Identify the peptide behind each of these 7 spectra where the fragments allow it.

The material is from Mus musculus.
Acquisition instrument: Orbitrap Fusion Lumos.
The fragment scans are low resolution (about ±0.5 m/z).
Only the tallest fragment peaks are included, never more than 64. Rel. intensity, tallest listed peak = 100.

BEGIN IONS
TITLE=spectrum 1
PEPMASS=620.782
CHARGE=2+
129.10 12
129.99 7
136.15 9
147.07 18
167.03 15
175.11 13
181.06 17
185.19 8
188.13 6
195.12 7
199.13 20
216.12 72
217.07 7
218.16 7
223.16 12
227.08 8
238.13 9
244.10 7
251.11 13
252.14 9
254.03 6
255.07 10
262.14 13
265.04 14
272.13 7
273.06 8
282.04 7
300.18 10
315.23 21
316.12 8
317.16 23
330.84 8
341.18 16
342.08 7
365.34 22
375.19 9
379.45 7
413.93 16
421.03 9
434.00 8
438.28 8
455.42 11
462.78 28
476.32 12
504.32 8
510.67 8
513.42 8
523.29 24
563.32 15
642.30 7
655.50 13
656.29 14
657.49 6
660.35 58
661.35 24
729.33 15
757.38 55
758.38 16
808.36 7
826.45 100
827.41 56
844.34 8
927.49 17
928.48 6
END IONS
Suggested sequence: SQTPS(ph)PSTLSR
Confidence: very strong
Chemical formula: C47H82N15O22P | Calculated monoisotopic mass: 1239.5496 Da | Share of listed intensity explained: 54% | Cleavages seen: 9 of 10
Labelled peaks: 175.11 is y1, 188.13 is a2, 199.13 is b2-NH3, 216.12 is b2, 244.10 is y2-H2O, 262.14 is y2, 300.18 is b3-NH3, 317.16 is b3, 330.84 is y6^2, 365.34 is y7-H3PO4^2, 375.19 is y3, 462.78 is y8^2, 476.32 is y4, 504.32 is y9-H2O^2, 513.42 is y9^2, 563.32 is y5, 642.30 is y6-H2O, 660.35 is y6, 661.35 is y6+i, 729.33 is y7-H3PO4, 826.45 is y8-H3PO4, 827.41 is y7, 927.49 is y9-H3PO4, 928.48 is y9-H3PO4+i

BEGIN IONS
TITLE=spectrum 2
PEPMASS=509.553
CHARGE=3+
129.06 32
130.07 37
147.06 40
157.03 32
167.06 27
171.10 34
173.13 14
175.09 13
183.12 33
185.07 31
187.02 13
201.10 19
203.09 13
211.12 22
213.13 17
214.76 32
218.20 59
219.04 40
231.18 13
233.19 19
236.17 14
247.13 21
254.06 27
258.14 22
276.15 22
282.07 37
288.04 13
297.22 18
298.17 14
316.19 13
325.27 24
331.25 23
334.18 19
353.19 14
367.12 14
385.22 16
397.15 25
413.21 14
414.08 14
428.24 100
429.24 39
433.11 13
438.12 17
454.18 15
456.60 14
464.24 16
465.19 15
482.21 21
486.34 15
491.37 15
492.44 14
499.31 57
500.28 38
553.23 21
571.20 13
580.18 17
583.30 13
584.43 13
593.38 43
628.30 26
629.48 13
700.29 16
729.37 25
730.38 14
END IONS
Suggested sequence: DMS(ph)PSAETEAPLAK
Confidence: strong
Alternative assignments: DMSPS(ph)AETEAPLAK - very weak
The fragments leave the site open.
Chemical formula: C60H100N15O27PS | Calculated monoisotopic mass: 1525.6371 Da | Share of listed intensity explained: 35% | Cleavages seen: 8 of 13
Labelled peaks under the best match: 129.06 is y1-H2O, 147.06 is y1, 201.10 is y2-NH3, 214.76 is y4^2, 218.20 is y2, 247.13 is b2, 331.25 is y3, 428.24 is y4, 429.24 is y4+i, 482.21 is y5-NH3, 499.31 is y5, 571.20 is b6-H3PO4, 628.30 is y6, 629.48 is y6+i, 729.37 is y7, 730.38 is y7+i

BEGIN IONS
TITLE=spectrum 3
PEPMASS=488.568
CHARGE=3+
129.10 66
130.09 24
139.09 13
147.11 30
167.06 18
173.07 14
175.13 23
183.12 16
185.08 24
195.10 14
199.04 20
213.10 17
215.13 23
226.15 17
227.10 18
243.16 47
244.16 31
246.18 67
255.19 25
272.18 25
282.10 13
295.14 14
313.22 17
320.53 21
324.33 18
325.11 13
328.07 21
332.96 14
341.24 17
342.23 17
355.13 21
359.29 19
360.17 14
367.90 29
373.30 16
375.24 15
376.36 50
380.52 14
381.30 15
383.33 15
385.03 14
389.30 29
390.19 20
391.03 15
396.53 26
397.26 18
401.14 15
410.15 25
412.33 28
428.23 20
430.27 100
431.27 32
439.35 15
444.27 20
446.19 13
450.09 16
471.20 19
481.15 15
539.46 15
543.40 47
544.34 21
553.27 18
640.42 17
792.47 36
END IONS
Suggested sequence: KDPSQTS(ph)PLGTPR
Confidence: moderate
Alternative assignments: KDPSQT(ph)SPLGTPR - very weak
The fragments leave the site open.
Labelled peaks under the best match: 175.13 is y1, 226.15 is b2-H2O, 227.10 is b2-NH3, 255.19 is y2-NH3, 272.18 is y2, 313.22 is a3, 341.24 is b3, 373.30 is y3, 412.33 is b8-H3PO4^2 or y4-H2O, 428.23 is b4, 430.27 is y4, 431.27 is y4+i, 543.40 is y5, 544.34 is y5+i, 640.42 is y6

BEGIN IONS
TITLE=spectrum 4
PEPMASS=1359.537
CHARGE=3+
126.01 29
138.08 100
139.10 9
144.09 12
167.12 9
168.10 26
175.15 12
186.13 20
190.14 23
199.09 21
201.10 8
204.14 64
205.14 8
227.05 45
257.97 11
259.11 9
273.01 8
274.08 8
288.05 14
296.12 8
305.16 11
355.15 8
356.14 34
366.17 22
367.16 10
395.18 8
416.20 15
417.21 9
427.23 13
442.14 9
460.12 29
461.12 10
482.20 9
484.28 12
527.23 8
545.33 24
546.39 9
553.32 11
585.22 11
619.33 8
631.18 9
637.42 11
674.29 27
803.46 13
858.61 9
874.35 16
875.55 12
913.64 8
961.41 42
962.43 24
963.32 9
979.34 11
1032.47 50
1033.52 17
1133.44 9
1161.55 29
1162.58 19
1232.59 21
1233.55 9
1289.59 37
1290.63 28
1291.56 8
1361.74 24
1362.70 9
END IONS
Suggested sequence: no peptide assigned

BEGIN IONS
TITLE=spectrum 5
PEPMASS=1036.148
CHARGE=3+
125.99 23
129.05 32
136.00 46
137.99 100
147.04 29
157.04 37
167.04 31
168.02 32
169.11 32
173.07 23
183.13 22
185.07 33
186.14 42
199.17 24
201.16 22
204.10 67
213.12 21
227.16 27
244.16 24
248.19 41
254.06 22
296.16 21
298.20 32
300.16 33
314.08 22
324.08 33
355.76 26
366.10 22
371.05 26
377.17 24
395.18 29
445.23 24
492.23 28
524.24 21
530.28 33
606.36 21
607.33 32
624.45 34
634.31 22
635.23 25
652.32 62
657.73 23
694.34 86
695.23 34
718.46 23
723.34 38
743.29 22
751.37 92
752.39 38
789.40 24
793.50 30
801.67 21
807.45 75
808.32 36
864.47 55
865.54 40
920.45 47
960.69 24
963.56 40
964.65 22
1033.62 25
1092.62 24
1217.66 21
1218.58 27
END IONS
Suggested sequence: no peptide assigned

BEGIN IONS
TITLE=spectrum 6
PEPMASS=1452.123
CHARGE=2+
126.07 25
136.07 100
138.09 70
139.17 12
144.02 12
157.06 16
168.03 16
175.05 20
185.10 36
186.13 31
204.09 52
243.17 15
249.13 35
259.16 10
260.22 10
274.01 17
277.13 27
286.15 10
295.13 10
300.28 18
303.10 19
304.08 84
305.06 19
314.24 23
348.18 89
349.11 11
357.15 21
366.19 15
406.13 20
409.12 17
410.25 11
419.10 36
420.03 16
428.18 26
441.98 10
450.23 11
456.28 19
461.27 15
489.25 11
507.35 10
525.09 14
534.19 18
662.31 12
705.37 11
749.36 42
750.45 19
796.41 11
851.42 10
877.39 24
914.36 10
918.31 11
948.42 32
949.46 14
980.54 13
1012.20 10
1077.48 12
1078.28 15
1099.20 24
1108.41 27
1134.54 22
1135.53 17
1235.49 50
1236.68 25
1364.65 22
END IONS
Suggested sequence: no confident match

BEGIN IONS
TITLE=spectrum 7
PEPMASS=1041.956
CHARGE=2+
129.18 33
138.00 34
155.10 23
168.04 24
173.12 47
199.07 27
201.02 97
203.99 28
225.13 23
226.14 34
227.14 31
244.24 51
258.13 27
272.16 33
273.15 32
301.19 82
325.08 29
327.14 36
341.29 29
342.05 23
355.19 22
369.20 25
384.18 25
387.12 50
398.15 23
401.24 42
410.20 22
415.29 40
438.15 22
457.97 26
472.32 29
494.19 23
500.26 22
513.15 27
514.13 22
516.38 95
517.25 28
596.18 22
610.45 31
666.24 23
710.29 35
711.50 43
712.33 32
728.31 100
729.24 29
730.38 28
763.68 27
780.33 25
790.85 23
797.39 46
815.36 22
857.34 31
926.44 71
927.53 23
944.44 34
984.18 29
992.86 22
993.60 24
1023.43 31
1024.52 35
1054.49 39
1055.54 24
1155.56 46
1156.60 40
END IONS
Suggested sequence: no peptide assigned